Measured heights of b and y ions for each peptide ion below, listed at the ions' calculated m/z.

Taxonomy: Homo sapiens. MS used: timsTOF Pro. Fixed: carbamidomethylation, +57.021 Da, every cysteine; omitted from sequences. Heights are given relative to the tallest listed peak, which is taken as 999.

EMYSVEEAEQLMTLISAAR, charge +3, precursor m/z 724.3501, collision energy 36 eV
317.193 (300) [y3]
366.224 (459) [y7 2+]
404.225 (284) [y4]
424.154 (280) [b3]
511.186 (114) [b4]
517.309 (999) [y5]
630.393 (711) [y6]
731.441 (837) [y7]
739.297 (341) [b6]
862.482 (646) [y8]
868.339 (333) [b7]
939.376 (37) [b8]
975.566 (349) [y9]
1068.419 (370) [b9]
1103.624 (183) [y10]
1196.478 (264) [b10]
1232.667 (337) [y11]
1309.562 (223) [b11]

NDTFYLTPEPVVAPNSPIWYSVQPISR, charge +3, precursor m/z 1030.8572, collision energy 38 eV
331.125 (389) [b3]
472.288 (654) [y4]
568.298 (796) [y9 2+]
600.346 (456) [y5]
673.367 (703) [y11 2+]
699.415 (345) [y6]
754.341 (426) [b6]
786.447 (407) [y7]
822.431 (672) [y14 2+]
855.388 (278) [b7]
857.949 (672) [y15 2+]
949.510 (999) [y8]
1070.065 (117) [y19 2+]
1081.484 (74) [b9]
1118.592 (666) [y20 2+]
1135.589 (142) [y9]
1169.115 (376) [y21 2+]
1277.605 (148) [b11]
1345.726 (284) [y11]

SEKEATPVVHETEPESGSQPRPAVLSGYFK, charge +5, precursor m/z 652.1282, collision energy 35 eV
217.082 (999) [b2]
294.181 (602) [y2]
345.177 (701) [b3]
457.245 (671) [y3]
474.219 (625) [b4]
514.266 (587) [y4]
539.780 (640) [b10 2+]
545.257 (214) [b5]
601.298 (458) [y5]
604.301 (541) [b11 2+]
617.851 (84) [y11 2+]
646.304 (435) [b6]
654.825 (648) [b12 2+]
681.880 (640) [y12 2+]
714.382 (572) [y6]
719.346 (808) [b13 2+]
725.396 (694) [y13 2+]
743.357 (374) [b7]
753.907 (831) [y14 2+]
767.873 (572) [b14 2+]
797.423 (991) [y15 2+]
910.471 (290) [y17 2+]
1437.686 (458) [b13]